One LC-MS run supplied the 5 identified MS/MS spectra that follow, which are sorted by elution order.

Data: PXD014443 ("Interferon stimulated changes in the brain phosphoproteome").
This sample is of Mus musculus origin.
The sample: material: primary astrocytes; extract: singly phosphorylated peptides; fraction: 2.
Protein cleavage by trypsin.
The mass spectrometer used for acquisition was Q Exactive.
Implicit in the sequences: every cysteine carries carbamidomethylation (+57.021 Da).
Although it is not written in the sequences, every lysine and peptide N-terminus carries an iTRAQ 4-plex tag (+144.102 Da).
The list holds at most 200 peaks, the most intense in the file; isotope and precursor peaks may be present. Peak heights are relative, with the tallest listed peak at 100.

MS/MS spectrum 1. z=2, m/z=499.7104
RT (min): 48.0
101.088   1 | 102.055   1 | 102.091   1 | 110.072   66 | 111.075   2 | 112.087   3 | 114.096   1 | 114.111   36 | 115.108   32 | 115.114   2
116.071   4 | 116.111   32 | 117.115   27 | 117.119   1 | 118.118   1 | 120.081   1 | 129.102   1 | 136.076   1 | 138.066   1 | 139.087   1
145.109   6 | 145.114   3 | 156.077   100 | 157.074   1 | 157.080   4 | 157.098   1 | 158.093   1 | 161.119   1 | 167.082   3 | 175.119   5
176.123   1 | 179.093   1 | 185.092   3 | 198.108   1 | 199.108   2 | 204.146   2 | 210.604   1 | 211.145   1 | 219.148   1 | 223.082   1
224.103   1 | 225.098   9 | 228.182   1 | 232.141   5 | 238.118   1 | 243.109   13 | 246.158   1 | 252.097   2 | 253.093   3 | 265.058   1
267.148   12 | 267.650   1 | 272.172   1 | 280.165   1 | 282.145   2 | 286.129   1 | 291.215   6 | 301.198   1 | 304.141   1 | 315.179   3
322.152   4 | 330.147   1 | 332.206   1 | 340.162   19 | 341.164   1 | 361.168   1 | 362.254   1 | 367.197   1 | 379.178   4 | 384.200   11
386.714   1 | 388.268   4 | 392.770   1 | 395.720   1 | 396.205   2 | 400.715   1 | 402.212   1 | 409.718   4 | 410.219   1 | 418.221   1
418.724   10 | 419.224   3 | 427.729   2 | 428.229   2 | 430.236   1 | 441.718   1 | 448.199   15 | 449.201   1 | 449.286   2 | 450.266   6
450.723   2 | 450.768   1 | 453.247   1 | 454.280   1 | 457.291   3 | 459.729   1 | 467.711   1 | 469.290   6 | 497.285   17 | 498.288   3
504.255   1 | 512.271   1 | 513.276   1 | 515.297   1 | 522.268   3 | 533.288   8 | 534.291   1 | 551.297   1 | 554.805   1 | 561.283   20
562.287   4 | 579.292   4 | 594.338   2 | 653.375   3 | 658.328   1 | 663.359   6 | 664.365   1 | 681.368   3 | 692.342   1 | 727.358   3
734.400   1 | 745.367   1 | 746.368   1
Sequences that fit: {"SM(+15.99)S(+79.97)LPSH": "99%"}
Mass error: +0.1 ppm
Taxon: Mus musculus
Order not fixed by the main ion series: none
Peak identities: 156.08 y1 | 110.07 imm. H | 114.11 reporter ion | 116.11 reporter ion | 115.11 reporter ion | 117.12 reporter ion | 561.28 b4-H3PO4 | 340.16 y3 | 448.20 b3-H3PO4 | 243.11 y2 | 225.10 y2-H2O | 145.11 tag ion | 232.14 b1 | 322.15 y3-H2O | 157.08 y1 isotope | 562.29 b4-H3PO4 isotope | 379.18 b2 | 315.18 b2-CH4SO | 167.08 internal PS-H2O | 522.27 y5-H3PO4 | 185.09 internal PS | 204.15 a1 | 111.08 imm. H isotope | 450.72 precursor-H3PO4++ | 115.11 reporter ion | 157.10 internal PS-CO | 449.20 b3-H3PO4 isotope | 453.25 y4 | 745.37 b6-H3PO4 | 117.12 reporter ion | 746.37 b6-H3PO4 isotope | 138.07 y1-H2O | 341.16 y3 isotope | 467.71 precursor-CH4SO++ | 361.17 b2-H2O | 118.12 reporter ion isotope | 211.15 internal LP

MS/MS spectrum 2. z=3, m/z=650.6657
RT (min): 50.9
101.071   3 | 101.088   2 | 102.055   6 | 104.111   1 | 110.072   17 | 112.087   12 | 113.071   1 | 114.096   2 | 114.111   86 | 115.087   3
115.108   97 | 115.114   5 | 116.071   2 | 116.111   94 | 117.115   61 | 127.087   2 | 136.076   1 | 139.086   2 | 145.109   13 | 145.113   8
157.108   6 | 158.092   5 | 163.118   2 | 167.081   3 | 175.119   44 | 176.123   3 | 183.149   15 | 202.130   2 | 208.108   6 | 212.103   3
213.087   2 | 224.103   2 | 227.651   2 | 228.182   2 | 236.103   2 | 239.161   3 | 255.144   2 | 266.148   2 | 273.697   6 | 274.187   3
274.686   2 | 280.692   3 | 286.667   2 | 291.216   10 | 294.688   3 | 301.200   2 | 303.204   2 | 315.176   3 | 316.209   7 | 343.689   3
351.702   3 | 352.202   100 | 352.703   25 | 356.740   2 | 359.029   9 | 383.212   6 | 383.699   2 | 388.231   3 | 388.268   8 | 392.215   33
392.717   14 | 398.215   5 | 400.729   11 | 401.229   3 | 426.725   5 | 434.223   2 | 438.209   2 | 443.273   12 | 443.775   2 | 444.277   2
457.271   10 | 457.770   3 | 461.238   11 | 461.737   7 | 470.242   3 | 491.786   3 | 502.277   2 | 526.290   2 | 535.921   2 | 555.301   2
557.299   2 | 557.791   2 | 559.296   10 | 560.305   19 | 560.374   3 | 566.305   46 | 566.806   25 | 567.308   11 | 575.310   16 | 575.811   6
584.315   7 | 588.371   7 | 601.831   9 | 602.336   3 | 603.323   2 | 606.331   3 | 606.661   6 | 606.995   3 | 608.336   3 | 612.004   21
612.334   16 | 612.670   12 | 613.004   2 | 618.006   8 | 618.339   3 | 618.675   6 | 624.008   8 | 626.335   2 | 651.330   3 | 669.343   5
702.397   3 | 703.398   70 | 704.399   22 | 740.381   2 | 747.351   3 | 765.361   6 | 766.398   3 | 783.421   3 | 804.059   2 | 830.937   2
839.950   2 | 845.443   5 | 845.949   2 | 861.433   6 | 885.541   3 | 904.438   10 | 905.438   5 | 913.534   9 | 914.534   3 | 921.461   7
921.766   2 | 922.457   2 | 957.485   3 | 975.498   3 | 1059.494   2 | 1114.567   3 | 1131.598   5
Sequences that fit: {"GNKDPLSS(+79.97)PGGPGSRR": "90%", "GNKDPLS(+79.97)SPGGPGSRR": "10%"}
Positional isomers that this scan does not fully resolve.
Mass error: +1.5 ppm
Taxon: Mus musculus
Order not fixed by the main ion series: N2-K3, S7-S8, P12-R15
Peak identities for the leading candidate: 352.20 b4++ | 115.11 reporter ion | 116.11 reporter ion | 114.11 reporter ion | 703.40 b4 | 117.12 reporter ion | 175.12 y1 | 392.22 y8++ | 352.70 b4++ isotope | 704.40 b4 isotope | 575.31 y12-H3PO4++ | 392.72 y8++ isotope | 145.11 tag ion | 112.09 imm. R-NH3 | 400.73 b5++ | 457.27 b6++ | 913.53 b6 | 618.01 precursor-H3PO4+++ | 588.37 b3 | 575.81 y12-H3PO4++ isotope | 383.21 y8-H2O++ | 157.11 y1-H2O | 618.68 precursor-H3PO4+++ 2nd isotope | 426.73 y9-H3PO4++ | 669.34 y7-NH3 | 398.22 internal PGSR | 115.11 reporter ion | 158.09 y1-NH3 | 343.69 y7++ | 457.77 b6++ isotope | 914.53 b6 isotope | 560.37 a3 | 975.50 precursor++ | 783.42 y8 | 618.34 precursor-H3PO4+++ isotope | 315.18 y6++ | 212.10 internal PGG | 885.54 a6 | 491.79 b7-H2O++ | 766.40 y8-NH3 | 294.69 b3++ | 388.23 internal KD | 470.24 y10-H3PO4++ | 401.23 b5++ isotope | 176.12 y1 isotope | 213.09 internal DP | 502.28 internal NKD | 555.30 y5-NH3 | 383.70 y8-NH3++ | 202.13 b1 | 286.67 y5++

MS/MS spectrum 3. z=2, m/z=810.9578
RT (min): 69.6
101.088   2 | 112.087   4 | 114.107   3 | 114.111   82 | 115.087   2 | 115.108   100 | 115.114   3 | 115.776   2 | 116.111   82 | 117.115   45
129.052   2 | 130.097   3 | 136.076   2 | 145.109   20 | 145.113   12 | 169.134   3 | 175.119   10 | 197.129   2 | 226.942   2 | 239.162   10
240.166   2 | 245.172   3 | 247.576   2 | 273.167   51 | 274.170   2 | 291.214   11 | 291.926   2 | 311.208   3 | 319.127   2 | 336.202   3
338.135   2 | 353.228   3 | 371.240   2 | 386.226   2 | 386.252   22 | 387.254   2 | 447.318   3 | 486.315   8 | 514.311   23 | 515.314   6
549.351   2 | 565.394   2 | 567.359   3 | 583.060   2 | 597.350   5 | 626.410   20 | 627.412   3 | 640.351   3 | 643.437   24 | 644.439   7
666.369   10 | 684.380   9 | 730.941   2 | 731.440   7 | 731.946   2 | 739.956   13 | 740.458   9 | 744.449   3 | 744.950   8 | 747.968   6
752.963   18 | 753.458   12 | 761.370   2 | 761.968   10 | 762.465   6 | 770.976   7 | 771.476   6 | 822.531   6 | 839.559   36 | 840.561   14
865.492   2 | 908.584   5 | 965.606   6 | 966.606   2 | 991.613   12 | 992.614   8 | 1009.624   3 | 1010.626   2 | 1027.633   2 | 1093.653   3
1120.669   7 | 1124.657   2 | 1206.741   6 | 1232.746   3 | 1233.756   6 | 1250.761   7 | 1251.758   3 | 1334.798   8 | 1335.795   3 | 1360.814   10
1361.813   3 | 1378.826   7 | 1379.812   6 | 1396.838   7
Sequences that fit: {"QIQTS(+79.97)PVPVRK": "95%"}
Mass error: +0.4 ppm
Order not fixed by the main ion series: T4-S5, P6-V7, P8-V9
Peak identities: 115.11 reporter ion | 116.11 reporter ion | 114.11 reporter ion | 273.17 b1 | 117.12 reporter ion | 839.56 y6 | 643.44 y4 | 514.31 b3 | 386.25 b2 | 626.41 y4-NH3 | 145.11 tag ion | 840.56 y6 isotope | 291.21 y1 | 761.97 precursor-H3PO4++ | 666.37 y10-NH3++ | 684.38 b5-H3PO4 | 486.32 a3 | 644.44 y4 isotope | 1250.76 y10-H3PO4 | 762.47 precursor-H3PO4++ isotope | 515.31 b3 isotope | 822.53 y6-NH3 | 908.58 y7-H3PO4 | 597.35 b4-H2O | 112.09 imm. R-NH3 | 1009.62 y8-H3PO4 | 447.32 y2 | 114.11 reporter ion | 353.23 internal PVR | 245.17 a1 | 115.11 reporter ion | 1251.76 y10-H3PO4 isotope | 169.13 internal PV-CO | 627.41 y4-NH3 isotope | 549.35 internal PVPVR | 1010.63 y8-H3PO4 isotope | 387.25 b2 isotope | 197.13 internal PV | 274.17 b1 isotope

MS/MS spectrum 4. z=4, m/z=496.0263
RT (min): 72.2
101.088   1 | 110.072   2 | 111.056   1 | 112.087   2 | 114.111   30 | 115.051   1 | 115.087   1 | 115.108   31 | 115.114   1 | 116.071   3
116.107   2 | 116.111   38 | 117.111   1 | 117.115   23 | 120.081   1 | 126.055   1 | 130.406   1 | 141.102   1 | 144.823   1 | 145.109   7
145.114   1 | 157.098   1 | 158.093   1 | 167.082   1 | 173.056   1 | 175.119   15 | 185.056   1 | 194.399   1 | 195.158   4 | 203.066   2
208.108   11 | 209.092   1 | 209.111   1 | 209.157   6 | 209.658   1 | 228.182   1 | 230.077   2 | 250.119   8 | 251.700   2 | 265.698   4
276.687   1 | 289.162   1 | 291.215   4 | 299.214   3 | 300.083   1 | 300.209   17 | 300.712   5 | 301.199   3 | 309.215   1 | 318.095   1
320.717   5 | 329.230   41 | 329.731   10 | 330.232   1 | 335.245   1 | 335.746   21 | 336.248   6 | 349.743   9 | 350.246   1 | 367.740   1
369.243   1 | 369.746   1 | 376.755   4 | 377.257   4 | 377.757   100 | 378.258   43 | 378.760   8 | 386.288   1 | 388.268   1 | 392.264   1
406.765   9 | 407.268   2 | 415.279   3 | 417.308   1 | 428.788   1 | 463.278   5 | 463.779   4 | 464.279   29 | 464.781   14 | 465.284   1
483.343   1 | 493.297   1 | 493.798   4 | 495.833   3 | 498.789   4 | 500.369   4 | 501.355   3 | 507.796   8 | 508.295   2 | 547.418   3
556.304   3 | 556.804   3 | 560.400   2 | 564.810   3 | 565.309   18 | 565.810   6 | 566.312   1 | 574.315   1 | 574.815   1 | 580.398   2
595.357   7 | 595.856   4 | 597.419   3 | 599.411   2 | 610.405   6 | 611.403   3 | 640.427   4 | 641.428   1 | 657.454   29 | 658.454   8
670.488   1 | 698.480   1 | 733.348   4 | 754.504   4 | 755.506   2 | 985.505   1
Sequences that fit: {"KLS(+79.97)VGGDSDPPLKR": "99%"}
Mass error: -0.5 ppm
Taxon: Mus musculus
Order not fixed by the main ion series: S3-G5, G6-D9, L12-K13
Peak identities: 377.76 y5++ | 378.26 y5++ isotope | 329.23 y4++ | 116.11 reporter ion | 115.11 reporter ion | 114.11 reporter ion | 657.45 y4 | 464.28 b7-H3PO4++ | 117.12 reporter ion | 565.31 b9-H3PO4++ | 300.21 b3-H3PO4++ | 175.12 y1 | 464.78 b7-H3PO4++ isotope | 329.73 y4++ isotope | 406.77 b6-H3PO4++ | 349.74 b4-H3PO4++ | 658.45 y4 isotope | 507.80 b8-H3PO4++ | 378.76 y5++ 2nd isotope | 145.11 tag ion | 565.81 b9-H3PO4++ isotope | 209.16 b1++ | 320.72 y4-NH3++ | 300.71 b3-H3PO4++ isotope | 754.50 y5 | 640.43 y4-NH3 | 265.70 b2++ | 564.81 y9++ | 508.30 b8-H3PO4++ isotope | 203.07 internal DS | 755.51 y5 isotope | 230.08 internal GGD | 407.27 b6-H3PO4++ isotope | 560.40 y3 | 580.40 internal PPLK | 112.09 imm. R-NH3 | 599.41 b3-H3PO4 | 116.11 reporter ion | 566.31 b9-H3PO4++ 2nd isotope | 369.24 y5-NH3++ | 117.11 reporter ion | 350.25 b4-H3PO4++ isotope | 483.34 internal PLK | 369.75 y5-NH3++ isotope | 698.48 b4-H3PO4 | 641.43 y4-NH3 isotope | 318.10 internal DSD | 185.06 internal DS-H2O | 330.23 y4++ 2nd isotope | 386.29 internal LK | 465.28 b7-H3PO4++ 2nd isotope | 158.09 y1-NH3 | 300.08 internal DSD-H2O | 173.06 internal GD | 115.11 reporter ion | 209.66 b1++ isotope | 417.31 b1 | 115.05 internal GG | 157.10 internal VG

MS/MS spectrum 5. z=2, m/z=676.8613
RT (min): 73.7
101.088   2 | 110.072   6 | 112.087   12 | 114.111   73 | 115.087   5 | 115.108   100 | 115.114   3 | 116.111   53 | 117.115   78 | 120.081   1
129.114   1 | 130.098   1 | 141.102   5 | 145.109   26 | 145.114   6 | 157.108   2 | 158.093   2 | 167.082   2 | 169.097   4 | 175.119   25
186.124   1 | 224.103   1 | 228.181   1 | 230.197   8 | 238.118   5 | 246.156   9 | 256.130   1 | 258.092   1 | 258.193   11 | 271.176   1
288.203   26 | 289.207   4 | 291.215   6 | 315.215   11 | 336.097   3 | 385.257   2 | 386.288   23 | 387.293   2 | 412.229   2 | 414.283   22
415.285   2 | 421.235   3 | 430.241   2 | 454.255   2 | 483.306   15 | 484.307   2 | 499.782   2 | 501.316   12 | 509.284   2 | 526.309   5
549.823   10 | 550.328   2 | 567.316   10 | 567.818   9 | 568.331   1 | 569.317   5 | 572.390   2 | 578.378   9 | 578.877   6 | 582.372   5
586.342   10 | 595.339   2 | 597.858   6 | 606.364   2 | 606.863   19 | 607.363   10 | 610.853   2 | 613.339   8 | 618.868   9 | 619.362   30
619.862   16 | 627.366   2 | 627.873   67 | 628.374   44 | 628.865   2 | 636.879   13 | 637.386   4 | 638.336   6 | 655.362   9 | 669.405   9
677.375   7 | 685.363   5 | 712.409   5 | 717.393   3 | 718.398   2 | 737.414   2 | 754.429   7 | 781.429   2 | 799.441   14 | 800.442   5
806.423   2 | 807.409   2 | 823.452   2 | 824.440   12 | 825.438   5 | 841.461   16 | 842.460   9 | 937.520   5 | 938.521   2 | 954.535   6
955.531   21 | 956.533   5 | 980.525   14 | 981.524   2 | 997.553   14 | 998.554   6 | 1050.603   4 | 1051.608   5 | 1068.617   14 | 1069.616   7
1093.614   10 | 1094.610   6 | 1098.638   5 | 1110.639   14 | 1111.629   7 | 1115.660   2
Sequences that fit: {"LGVSVS(+79.97)PSRAR": "99%"}
Mass error: -1.1 ppm
Taxon: Mus musculus
Order not fixed by the main ion series: V5-S6, P7-R9
Peak identities: 115.11 reporter ion | 117.12 reporter ion | 114.11 reporter ion | 627.87 precursor-H3PO4++ | 116.11 reporter ion | 628.37 precursor-H3PO4++ isotope | 145.11 tag ion | 175.12 y1 | 386.29 a3 | 414.28 b3 | 841.46 y8-H3PO4 | 483.31 b4-H2O | 997.55 y10-H3PO4 | 501.32 b4 | 112.09 imm. R-NH3 | 258.19 b1 | 315.22 b2 | 586.34 y5 | 669.41 b6-H3PO4 | 842.46 y8-H3PO4 isotope | 246.16 y2 | 655.36 y6-H3PO4 | 230.20 a1 | 754.43 y7-H3PO4 | 998.55 y10-H3PO4 isotope | 582.37 b5-H2O | 569.32 y5-NH3 | 115.11 reporter ion | 421.24 y8-H3PO4++ | 412.23 internal PSRA | 157.11 y1-H2O | 158.09 y1-NH3 | 387.29 a3 isotope | 415.29 b3 isotope | 484.31 b4-H2O isotope | 568.33 y5-H2O | 129.11 imm. R